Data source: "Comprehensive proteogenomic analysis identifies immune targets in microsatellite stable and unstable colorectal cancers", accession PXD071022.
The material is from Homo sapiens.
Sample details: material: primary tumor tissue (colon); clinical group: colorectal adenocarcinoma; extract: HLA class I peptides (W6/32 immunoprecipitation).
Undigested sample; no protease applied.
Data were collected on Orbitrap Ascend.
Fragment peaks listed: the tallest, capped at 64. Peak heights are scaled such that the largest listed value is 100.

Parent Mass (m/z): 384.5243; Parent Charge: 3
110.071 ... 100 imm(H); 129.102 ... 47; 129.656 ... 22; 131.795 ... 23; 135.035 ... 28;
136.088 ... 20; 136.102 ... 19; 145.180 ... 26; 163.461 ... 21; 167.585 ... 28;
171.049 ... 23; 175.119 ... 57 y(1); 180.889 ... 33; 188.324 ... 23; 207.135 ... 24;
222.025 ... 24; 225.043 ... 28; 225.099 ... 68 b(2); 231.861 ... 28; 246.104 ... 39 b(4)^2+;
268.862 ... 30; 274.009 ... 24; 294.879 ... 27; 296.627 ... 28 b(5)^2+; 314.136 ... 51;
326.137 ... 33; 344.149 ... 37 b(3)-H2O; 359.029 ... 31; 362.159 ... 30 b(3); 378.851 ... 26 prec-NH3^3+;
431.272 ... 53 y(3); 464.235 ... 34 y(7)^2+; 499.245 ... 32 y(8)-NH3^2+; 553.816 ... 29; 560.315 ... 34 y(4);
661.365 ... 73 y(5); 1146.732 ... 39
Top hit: HSHETEQKR, very high, 99%
Modifications: none
Chemical formula: C46H74N18O17
Calculated monoisotopic mass: 1150.5479 Da
Mass error: +2.7 ppm
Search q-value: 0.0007
Protein: Bax inhibitor 1 (TMBIM6, P55061)
Protein positions: 76-84
Neutral mass: 1150.551 Da
Residues the ladder does not order: H1-S2, Q7-K8